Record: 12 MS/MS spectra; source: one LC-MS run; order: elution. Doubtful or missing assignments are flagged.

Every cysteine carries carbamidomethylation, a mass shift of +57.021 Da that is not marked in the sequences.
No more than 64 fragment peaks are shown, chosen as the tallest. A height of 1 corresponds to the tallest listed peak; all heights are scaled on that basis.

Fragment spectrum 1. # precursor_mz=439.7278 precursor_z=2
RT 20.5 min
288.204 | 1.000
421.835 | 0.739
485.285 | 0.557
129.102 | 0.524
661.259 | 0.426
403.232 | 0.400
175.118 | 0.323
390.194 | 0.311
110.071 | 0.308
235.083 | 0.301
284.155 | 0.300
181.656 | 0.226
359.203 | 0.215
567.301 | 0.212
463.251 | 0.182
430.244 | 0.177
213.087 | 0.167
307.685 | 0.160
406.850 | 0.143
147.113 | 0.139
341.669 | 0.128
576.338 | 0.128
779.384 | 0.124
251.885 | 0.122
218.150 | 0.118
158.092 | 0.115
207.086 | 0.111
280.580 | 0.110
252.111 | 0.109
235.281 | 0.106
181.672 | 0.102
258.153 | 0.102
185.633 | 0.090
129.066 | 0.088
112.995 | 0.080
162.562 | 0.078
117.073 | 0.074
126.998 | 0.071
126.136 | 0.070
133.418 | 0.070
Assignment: VPDHAPSR
How sure: 95%
Intensity explained: 25% | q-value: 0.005 | Protein's organism: Mycobacterium tuberculosis
Ion assignments:
288.204 | 1.000 ?
421.835 | 0.739 ?
485.285 | 0.557 ?
129.102 | 0.524 ?
661.259 | 0.426 ?
403.232 | 0.400 ?
175.118 | 0.323 y1
390.194 | 0.311 y7^2
110.071 | 0.308 immonium H
235.083 | 0.301 ?
284.155 | 0.300 y5^2
181.656 | 0.226 ?
359.203 | 0.215 y3
567.301 | 0.212 y5
463.251 | 0.182 ?
430.244 | 0.177 y4
213.087 | 0.167 ?
307.685 | 0.160 ?
406.850 | 0.143 ?
147.113 | 0.139 ?
341.669 | 0.128 y6^2
576.338 | 0.128 ?
779.384 | 0.124 y7
251.885 | 0.122 ?
218.150 | 0.118 ?
158.092 | 0.115 y1-NH3
207.086 | 0.111 ?
280.580 | 0.110 ?
252.111 | 0.109 ?
235.281 | 0.106 ?
181.672 | 0.102 ?
258.153 | 0.102 ?
185.633 | 0.090 ?
129.066 | 0.088 ?
112.995 | 0.080 ?
162.562 | 0.078 ?
117.073 | 0.074 ?
126.998 | 0.071 ?
126.136 | 0.070 ?
133.418 | 0.070 ?

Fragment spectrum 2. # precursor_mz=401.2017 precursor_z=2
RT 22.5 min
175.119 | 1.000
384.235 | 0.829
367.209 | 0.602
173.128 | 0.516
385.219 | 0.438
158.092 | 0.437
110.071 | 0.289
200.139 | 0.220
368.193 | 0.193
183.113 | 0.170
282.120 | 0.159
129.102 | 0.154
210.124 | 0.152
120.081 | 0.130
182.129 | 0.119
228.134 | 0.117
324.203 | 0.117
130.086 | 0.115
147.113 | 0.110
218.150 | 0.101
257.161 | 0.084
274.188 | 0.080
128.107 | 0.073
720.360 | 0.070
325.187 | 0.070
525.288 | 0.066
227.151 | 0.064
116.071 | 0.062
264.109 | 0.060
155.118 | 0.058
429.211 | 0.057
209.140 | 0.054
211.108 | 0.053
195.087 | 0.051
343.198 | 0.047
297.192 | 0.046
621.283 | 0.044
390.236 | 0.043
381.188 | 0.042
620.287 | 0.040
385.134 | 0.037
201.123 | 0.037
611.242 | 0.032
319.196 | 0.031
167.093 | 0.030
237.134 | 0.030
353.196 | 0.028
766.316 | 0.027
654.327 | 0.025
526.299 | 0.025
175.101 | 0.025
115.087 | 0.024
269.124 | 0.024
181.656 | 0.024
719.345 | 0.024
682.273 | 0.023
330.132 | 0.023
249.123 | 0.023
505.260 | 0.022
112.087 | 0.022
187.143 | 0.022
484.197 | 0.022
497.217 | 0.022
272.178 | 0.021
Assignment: unassigned

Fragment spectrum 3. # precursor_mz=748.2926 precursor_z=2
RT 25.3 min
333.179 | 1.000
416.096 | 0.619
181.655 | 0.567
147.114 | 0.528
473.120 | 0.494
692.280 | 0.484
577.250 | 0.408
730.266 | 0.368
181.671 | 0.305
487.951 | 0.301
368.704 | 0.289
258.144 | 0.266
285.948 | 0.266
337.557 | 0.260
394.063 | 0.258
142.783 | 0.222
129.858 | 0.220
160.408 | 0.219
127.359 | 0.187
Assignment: unassigned

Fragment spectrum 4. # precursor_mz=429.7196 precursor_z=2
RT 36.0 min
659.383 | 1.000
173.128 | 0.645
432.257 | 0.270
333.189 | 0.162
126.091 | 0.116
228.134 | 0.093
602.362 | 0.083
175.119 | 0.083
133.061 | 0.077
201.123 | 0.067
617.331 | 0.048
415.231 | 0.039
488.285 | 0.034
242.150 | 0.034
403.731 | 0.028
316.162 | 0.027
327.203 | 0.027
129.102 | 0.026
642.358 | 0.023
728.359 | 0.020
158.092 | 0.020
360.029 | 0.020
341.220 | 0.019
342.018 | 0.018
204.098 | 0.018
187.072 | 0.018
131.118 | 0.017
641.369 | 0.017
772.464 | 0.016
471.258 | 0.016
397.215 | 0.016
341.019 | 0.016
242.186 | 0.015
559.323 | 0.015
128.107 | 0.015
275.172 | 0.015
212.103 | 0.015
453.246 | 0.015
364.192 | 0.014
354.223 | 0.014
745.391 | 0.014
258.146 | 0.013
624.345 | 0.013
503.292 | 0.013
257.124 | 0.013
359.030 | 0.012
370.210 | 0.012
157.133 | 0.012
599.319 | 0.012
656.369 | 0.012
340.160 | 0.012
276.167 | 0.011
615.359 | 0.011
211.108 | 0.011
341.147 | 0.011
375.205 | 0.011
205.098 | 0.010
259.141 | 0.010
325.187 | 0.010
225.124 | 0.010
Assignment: SDPADVVR
How sure: 75%
Ion assignments:
659.383 | 1.000 ?
173.128 | 0.645 ?
432.257 | 0.270 ?
333.189 | 0.162 ?
126.091 | 0.116 ?
228.134 | 0.093 ?
602.362 | 0.083 ?
175.119 | 0.083 y1
133.061 | 0.077 ?
201.123 | 0.067 ?
617.331 | 0.048 ?
415.231 | 0.039 ?
488.285 | 0.034 y4
242.150 | 0.034 ?
403.731 | 0.028 ?
316.162 | 0.027 ?
327.203 | 0.027 ?
129.102 | 0.026 ?
642.358 | 0.023 ?
728.359 | 0.020 ?
158.092 | 0.020 y1-NH3
360.029 | 0.020 ?
341.220 | 0.019 ?
342.018 | 0.018 ?
204.098 | 0.018 ?
187.072 | 0.018 ?
131.118 | 0.017 ?
641.369 | 0.017 ?
772.464 | 0.016 ?
471.258 | 0.016 y4-NH3
397.215 | 0.016 ?
341.019 | 0.016 ?
242.186 | 0.015 ?
559.323 | 0.015 y5
128.107 | 0.015 ?
275.172 | 0.015 ?
212.103 | 0.015 ?
453.246 | 0.015 ?
364.192 | 0.014 ?
354.223 | 0.014 ?
745.391 | 0.014 ?
258.146 | 0.013 ?
624.345 | 0.013 ?
503.292 | 0.013 ?
257.124 | 0.013 ?
359.030 | 0.012 ?
370.210 | 0.012 ?
157.133 | 0.012 ?
599.319 | 0.012 ?
656.369 | 0.012 y6
340.160 | 0.012 ?
276.167 | 0.011 ?
615.359 | 0.011 ?
211.108 | 0.011 ?
341.147 | 0.011 ?
375.205 | 0.011 ?
205.098 | 0.010 ?
259.141 | 0.010 ?
325.187 | 0.010 ?
225.124 | 0.010 ?

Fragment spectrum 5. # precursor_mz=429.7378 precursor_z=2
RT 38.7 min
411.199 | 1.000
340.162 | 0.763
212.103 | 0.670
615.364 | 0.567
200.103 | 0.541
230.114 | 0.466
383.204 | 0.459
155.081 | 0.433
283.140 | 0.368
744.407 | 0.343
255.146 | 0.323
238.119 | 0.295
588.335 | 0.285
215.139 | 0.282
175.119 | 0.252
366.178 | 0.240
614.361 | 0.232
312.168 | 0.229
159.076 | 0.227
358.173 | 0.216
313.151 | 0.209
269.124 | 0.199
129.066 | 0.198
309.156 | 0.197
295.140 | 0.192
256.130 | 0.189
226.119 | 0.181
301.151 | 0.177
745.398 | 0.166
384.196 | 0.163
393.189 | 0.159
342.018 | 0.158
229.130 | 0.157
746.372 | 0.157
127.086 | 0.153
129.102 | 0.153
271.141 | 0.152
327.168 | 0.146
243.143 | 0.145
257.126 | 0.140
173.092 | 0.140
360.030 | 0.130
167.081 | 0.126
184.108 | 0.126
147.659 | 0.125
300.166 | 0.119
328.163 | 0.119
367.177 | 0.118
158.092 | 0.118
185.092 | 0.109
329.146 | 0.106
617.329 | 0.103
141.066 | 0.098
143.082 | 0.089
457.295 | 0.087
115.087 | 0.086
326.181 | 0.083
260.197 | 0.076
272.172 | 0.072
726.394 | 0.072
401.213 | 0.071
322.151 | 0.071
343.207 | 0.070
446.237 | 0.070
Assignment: LAEVGVDR
How sure: 35%
Ion assignments:
411.199 | 1.000 ?
340.162 | 0.763 ?
212.103 | 0.670 ?
615.364 | 0.567 ?
200.103 | 0.541 ?
230.114 | 0.466 ?
383.204 | 0.459 ?
155.081 | 0.433 ?
283.140 | 0.368 ?
744.407 | 0.343 ?
255.146 | 0.323 ?
238.119 | 0.295 ?
588.335 | 0.285 ?
215.139 | 0.282 ?
175.119 | 0.252 y1
366.178 | 0.240 ?
614.361 | 0.232 ?
312.168 | 0.229 ?
159.076 | 0.227 ?
358.173 | 0.216 ?
313.151 | 0.209 ?
269.124 | 0.199 ?
129.066 | 0.198 ?
309.156 | 0.197 ?
295.140 | 0.192 ?
256.130 | 0.189 ?
226.119 | 0.181 ?
301.151 | 0.177 ?
745.398 | 0.166 y7
384.196 | 0.163 ?
393.189 | 0.159 ?
342.018 | 0.158 ?
229.130 | 0.157 ?
746.372 | 0.157 ?
127.086 | 0.153 ?
129.102 | 0.153 ?
271.141 | 0.152 ?
327.168 | 0.146 ?
243.143 | 0.145 ?
257.126 | 0.140 ?
173.092 | 0.140 ?
360.030 | 0.130 ?
167.081 | 0.126 ?
184.108 | 0.126 ?
147.659 | 0.125 ?
300.166 | 0.119 ?
328.163 | 0.119 ?
367.177 | 0.118 ?
158.092 | 0.118 y1-NH3
185.092 | 0.109 ?
329.146 | 0.106 ?
617.329 | 0.103 ?
141.066 | 0.098 ?
143.082 | 0.089 ?
457.295 | 0.087 ?
115.087 | 0.086 ?
326.181 | 0.083 ?
260.197 | 0.076 ?
272.172 | 0.072 ?
726.394 | 0.072 ?
401.213 | 0.071 ?
322.151 | 0.071 ?
343.207 | 0.070 ?
446.237 | 0.070 y4

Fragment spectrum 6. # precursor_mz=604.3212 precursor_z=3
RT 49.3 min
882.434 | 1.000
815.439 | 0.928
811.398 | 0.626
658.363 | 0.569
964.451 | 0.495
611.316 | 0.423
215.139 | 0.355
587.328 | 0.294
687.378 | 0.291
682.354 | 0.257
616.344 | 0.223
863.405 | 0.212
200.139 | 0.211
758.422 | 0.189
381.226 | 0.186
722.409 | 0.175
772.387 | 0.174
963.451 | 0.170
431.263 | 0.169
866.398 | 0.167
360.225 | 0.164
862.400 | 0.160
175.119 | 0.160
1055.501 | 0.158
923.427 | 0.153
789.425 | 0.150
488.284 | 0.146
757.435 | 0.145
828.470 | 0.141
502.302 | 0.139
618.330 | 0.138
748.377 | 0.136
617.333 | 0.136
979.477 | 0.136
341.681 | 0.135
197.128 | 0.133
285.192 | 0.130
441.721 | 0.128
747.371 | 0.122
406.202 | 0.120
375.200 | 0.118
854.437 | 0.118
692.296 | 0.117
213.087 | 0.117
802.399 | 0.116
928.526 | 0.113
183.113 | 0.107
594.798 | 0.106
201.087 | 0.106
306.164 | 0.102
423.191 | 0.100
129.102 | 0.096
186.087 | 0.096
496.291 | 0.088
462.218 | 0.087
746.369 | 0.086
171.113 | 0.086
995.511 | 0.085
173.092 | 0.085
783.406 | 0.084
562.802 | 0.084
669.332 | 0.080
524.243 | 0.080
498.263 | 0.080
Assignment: not identified
Seems to contain ions of: AKIESENPDAVANVQAR, 3+, precursor 604.65. Ions: y1 175.119, b2 200.139, y5 587.328, y6 658.363, y7 757.435, b7 772.387, y8 828.470, b10 1055.501

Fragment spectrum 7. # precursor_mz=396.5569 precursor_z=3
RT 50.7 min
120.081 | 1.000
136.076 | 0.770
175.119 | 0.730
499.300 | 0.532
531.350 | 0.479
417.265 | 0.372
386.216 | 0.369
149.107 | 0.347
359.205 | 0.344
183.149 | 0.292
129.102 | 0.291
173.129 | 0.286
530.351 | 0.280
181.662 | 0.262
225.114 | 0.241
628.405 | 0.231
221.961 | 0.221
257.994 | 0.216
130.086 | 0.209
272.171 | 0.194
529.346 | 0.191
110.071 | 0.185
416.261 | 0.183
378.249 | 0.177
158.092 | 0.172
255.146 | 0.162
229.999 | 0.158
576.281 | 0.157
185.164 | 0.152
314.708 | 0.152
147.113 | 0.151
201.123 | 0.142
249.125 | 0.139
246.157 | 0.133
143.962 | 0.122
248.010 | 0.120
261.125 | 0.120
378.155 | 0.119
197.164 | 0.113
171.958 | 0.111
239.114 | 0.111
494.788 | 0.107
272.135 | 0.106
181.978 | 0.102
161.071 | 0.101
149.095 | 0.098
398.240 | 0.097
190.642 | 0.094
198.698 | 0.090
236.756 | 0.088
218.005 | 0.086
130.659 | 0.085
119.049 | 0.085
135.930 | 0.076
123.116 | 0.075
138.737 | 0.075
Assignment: KTVSCLLNPR
How sure: 90%
Intensity explained: 20% | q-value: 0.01 | Protein's organism: Mycobacterium tuberculosis
Ion assignments:
120.081 | 1.000 ?
136.076 | 0.770 ?
175.119 | 0.730 y1
499.300 | 0.532 y4
531.350 | 0.479 ?
417.265 | 0.372 ?
386.216 | 0.369 y3
149.107 | 0.347 ?
359.205 | 0.344 ?
183.149 | 0.292 ?
129.102 | 0.291 ?
173.129 | 0.286 ?
530.351 | 0.280 ?
181.662 | 0.262 ?
225.114 | 0.241 ?
628.405 | 0.231 ?
221.961 | 0.221 ?
257.994 | 0.216 ?
130.086 | 0.209 ?
272.171 | 0.194 y2
529.346 | 0.191 ?
110.071 | 0.185 ?
416.261 | 0.183 ?
378.249 | 0.177 ?
158.092 | 0.172 y1-NH3
255.146 | 0.162 y2-NH3
229.999 | 0.158 ?
576.281 | 0.157 b5
185.164 | 0.152 ?
314.708 | 0.152 ?
147.113 | 0.151 ?
201.123 | 0.142 ?
249.125 | 0.139 ?
246.157 | 0.133 ?
143.962 | 0.122 ?
248.010 | 0.120 ?
261.125 | 0.120 ?
378.155 | 0.119 ?
197.164 | 0.113 ?
171.958 | 0.111 ?
239.114 | 0.111 ?
494.788 | 0.107 ?
272.135 | 0.106 ?
181.978 | 0.102 ?
161.071 | 0.101 ?
149.095 | 0.098 ?
398.240 | 0.097 b4-H2O
190.642 | 0.094 ?
198.698 | 0.090 ?
236.756 | 0.088 ?
218.005 | 0.086 ?
130.659 | 0.085 ?
119.049 | 0.085 ?
135.930 | 0.076 ?
123.116 | 0.075 ?
138.737 | 0.075 ?

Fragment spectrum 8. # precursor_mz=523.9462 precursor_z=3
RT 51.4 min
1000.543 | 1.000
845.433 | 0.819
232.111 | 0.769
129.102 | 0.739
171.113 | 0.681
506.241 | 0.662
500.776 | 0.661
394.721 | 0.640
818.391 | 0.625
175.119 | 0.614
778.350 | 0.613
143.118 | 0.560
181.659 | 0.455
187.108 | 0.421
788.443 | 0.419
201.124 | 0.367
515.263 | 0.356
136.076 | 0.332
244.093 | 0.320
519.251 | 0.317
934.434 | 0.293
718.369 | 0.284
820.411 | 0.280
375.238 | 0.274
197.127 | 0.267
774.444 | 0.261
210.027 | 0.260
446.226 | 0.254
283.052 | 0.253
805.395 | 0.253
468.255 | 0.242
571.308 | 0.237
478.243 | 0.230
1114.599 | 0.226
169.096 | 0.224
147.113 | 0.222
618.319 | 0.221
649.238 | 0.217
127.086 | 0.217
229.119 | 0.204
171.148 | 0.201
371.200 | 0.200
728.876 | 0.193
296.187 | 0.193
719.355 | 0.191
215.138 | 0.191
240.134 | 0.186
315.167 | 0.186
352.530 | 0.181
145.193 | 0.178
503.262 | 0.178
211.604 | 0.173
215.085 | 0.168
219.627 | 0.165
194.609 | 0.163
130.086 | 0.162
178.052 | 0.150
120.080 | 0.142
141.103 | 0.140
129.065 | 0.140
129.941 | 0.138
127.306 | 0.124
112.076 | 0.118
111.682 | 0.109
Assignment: LGADVNPEEGKTLAR
How sure: 85%
Intensity explained: 22% | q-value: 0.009 | Protein's organism: Mycobacterium tuberculosis
Ion assignments:
1000.543 | 1.000 y9
845.433 | 0.819 ?
232.111 | 0.769 ?
129.102 | 0.739 ?
171.113 | 0.681 b2
506.241 | 0.662 ?
500.776 | 0.661 y9^2
394.721 | 0.640 ?
818.391 | 0.625 ?
175.119 | 0.614 y1
778.350 | 0.613 ?
143.118 | 0.560 a2
181.659 | 0.455 ?
187.108 | 0.421 ?
788.443 | 0.419 ?
201.124 | 0.367 ?
515.263 | 0.356 ?
136.076 | 0.332 ?
244.093 | 0.320 internal-GAD
519.251 | 0.317 ?
934.434 | 0.293 ?
718.369 | 0.284 ?
820.411 | 0.280 ?
375.238 | 0.274 ?
197.127 | 0.267 ?
774.444 | 0.261 y7
210.027 | 0.260 ?
446.226 | 0.254 ?
283.052 | 0.253 ?
805.395 | 0.253 ?
468.255 | 0.242 ?
571.308 | 0.237 ?
478.243 | 0.230 ?
1114.599 | 0.226 ?
169.096 | 0.224 ?
147.113 | 0.222 ?
618.319 | 0.221 ?
649.238 | 0.217 ?
127.086 | 0.217 ?
229.119 | 0.204 ?
171.148 | 0.201 ?
371.200 | 0.200 ?
728.876 | 0.193 y14^2
296.187 | 0.193 ?
719.355 | 0.191 ?
215.138 | 0.191 ?
240.134 | 0.186 ?
315.167 | 0.186 internal-EGK
352.530 | 0.181 ?
145.193 | 0.178 ?
503.262 | 0.178 ?
211.604 | 0.173 ?
215.085 | 0.168 ?
219.627 | 0.165 ?
194.609 | 0.163 ?
130.086 | 0.162 ?
178.052 | 0.150 ?
120.080 | 0.142 ?
141.103 | 0.140 ?
129.065 | 0.140 ?
129.941 | 0.138 ?
127.306 | 0.124 ?
112.076 | 0.118 ?
111.682 | 0.109 ?

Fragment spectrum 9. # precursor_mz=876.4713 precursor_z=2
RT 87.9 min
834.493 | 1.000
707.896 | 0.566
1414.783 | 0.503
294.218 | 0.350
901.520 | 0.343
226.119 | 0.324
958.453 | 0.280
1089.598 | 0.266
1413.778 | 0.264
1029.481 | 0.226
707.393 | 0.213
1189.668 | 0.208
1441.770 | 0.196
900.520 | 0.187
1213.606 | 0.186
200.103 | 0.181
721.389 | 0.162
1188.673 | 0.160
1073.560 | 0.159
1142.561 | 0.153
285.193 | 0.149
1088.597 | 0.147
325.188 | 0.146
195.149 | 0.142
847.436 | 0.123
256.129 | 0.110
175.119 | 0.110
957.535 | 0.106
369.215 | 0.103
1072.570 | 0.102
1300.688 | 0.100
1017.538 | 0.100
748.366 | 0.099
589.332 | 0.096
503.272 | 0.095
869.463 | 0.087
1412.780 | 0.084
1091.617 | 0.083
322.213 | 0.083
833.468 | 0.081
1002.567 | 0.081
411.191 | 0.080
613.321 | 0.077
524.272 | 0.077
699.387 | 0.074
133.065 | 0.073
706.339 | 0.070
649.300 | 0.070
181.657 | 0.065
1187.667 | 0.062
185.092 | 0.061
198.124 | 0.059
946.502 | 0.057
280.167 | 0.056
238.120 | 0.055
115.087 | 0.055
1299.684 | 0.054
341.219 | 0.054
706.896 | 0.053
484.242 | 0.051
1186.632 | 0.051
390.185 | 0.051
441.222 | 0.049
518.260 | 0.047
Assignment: not identified

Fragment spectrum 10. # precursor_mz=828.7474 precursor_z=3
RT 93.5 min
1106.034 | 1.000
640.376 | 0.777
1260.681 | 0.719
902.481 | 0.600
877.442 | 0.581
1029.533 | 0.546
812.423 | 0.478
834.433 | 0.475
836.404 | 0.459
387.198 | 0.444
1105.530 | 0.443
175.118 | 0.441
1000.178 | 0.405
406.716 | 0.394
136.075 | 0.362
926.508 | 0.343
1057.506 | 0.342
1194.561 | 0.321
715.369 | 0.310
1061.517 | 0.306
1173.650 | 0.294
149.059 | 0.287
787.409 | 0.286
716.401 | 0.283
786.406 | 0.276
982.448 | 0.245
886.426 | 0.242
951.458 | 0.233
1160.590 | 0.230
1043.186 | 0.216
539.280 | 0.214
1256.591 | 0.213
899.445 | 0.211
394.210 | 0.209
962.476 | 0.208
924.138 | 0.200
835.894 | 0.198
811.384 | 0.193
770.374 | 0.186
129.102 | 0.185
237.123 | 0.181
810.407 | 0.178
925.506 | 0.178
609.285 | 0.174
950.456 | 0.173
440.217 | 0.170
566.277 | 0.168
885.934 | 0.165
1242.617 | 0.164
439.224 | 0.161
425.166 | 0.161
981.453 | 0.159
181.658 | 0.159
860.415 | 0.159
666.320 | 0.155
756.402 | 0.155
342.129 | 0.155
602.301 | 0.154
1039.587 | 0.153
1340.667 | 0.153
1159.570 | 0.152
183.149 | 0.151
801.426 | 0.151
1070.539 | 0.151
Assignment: SNDQPARAAASGSIESRAVM[+15.9949]PAGPK
How sure: 45%
Ion assignments:
1106.034 | 1.000 ?
640.376 | 0.777 ?
1260.681 | 0.719 ?
902.481 | 0.600 ?
877.442 | 0.581 ?
1029.533 | 0.546 y10
812.423 | 0.478 ?
834.433 | 0.475 ?
836.404 | 0.459 ?
387.198 | 0.444 ?
1105.530 | 0.443 ?
175.118 | 0.441 ?
1000.178 | 0.405 ?
406.716 | 0.394 ?
136.075 | 0.362 ?
926.508 | 0.343 ?
1057.506 | 0.342 ?
1194.561 | 0.321 ?
715.369 | 0.310 y7
1061.517 | 0.306 ?
1173.650 | 0.294 ?
149.059 | 0.287 ?
787.409 | 0.286 y16^2
716.401 | 0.283 ?
786.406 | 0.276 y8
982.448 | 0.245 ?
886.426 | 0.242 ?
951.458 | 0.233 ?
1160.590 | 0.230 ?
1043.186 | 0.216 ?
539.280 | 0.214 ?
1256.591 | 0.213 ?
899.445 | 0.211 ?
394.210 | 0.209 ?
962.476 | 0.208 ?
924.138 | 0.200 ?
835.894 | 0.198 ?
811.384 | 0.193 ?
770.374 | 0.186 ?
129.102 | 0.185 y1-H2O
237.123 | 0.181 ?
810.407 | 0.178 ?
925.506 | 0.178 y9-NH3
609.285 | 0.174 ?
950.456 | 0.173 ?
440.217 | 0.170 ?
566.277 | 0.168 ?
885.934 | 0.165 ?
1242.617 | 0.164 prec^2
439.224 | 0.161 ?
425.166 | 0.161 ?
981.453 | 0.159 ?
181.658 | 0.159 ?
860.415 | 0.159 ?
666.320 | 0.155 ?
756.402 | 0.155 ?
342.129 | 0.155 ?
602.301 | 0.154 ?
1039.587 | 0.153 ?
1340.667 | 0.153 ?
1159.570 | 0.152 ?
183.149 | 0.151 ?
801.426 | 0.151 ?
1070.539 | 0.151 ?

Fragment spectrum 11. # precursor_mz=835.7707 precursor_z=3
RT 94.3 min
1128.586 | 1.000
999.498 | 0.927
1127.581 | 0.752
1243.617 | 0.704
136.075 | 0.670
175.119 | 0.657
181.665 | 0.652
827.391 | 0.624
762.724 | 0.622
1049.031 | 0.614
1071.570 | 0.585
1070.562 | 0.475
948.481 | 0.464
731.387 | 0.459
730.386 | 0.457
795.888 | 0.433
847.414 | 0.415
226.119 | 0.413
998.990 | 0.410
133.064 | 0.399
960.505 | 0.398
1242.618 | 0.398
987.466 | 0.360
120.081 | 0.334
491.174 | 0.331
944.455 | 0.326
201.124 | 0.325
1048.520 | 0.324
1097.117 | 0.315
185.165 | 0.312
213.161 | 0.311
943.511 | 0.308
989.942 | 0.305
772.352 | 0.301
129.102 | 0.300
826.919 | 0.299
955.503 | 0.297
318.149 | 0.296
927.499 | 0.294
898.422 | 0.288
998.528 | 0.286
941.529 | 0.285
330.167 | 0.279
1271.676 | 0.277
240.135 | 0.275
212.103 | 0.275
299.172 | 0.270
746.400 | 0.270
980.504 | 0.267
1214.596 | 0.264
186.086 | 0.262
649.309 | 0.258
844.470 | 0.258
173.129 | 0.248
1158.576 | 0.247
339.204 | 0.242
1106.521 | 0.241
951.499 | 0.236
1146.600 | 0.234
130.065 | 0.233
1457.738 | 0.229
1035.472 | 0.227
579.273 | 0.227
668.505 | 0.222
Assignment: no confident match

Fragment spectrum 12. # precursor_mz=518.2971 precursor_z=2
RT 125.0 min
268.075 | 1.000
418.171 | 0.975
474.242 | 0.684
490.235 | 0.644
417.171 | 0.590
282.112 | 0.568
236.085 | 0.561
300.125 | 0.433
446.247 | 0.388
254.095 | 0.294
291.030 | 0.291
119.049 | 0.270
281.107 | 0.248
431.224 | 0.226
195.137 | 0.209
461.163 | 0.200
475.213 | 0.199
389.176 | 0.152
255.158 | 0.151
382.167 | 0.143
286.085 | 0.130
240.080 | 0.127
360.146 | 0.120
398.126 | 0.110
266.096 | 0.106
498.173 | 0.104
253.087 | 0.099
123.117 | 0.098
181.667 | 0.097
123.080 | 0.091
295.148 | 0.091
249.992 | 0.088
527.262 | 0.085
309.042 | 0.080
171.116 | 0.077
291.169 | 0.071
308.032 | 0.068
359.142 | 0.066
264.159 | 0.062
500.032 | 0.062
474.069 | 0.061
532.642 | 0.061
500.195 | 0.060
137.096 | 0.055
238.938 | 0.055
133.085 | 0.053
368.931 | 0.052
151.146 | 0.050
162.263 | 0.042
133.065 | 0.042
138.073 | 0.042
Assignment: unidentified

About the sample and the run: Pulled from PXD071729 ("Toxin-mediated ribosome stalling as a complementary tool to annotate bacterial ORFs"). The analysed material came from Mycobacterium tuberculosis H37Rv. Protein digestion was performed with trypsin. The instrument used was Orbitrap Eclipse.